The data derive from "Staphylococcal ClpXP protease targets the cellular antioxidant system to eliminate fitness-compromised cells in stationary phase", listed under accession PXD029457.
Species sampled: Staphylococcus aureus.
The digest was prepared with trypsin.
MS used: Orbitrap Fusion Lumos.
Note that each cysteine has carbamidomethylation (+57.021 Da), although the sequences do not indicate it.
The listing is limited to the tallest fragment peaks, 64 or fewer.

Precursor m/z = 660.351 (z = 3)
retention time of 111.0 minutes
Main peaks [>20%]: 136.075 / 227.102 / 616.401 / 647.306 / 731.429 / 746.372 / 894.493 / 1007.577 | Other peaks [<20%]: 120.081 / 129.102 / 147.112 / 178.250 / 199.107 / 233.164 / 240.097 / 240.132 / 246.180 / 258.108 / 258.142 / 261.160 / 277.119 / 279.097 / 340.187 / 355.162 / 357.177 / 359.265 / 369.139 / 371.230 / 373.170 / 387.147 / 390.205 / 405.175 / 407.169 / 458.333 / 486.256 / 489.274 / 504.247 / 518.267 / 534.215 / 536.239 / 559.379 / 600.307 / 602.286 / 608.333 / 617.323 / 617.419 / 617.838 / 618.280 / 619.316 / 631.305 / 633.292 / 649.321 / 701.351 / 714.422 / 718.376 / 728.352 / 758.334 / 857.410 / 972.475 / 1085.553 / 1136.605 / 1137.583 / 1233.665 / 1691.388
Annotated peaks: y1 at 147.11 | y2 at 246.18 | y3 at 359.27 | y4 at 458.33 | y5 at 559.38 | y6 at 616.40 | y7 at 731.43 | y8 at 894.49 | y9 at 1007.58 | y10 at 1136.61 | y11 at 1233.67 | b2 at 261.16 | b3 at 390.21 | b4 at 518.27 | b5 at 647.31 | b6 at 746.37 | b8 at 972.48 | b9 at 1085.55 | y1-H2O at 129.10 | y11-H2O^2 at 608.33 | b6-H2O at 728.35 | a2 at 233.16 | a6 at 718.38 | int PE-CO at 199.11 | int PE at 227.10 | int EQ-H2O at 240.10 | int EQ at 258.11 | int FE at 277.12 | int YD at 279.10 | int PEI at 340.19 | int QEV at 357.18 | int GTVI at 371.23 | int DGTV at 373.17 | int FEQ at 405.18 | int PEIYD at 618.28 | Imm-F at 120.08 | Imm-Y at 136.08
Peptide: LFEQEVPEIYDGTVIVK, probability 0.99
Modified residues: none | Chemical formula: C92H143N19O29 | Monoisotopic mass: 1978.0299 Da | Intensity explained: 81% | Residues whose order the peaks leave open: L1-F2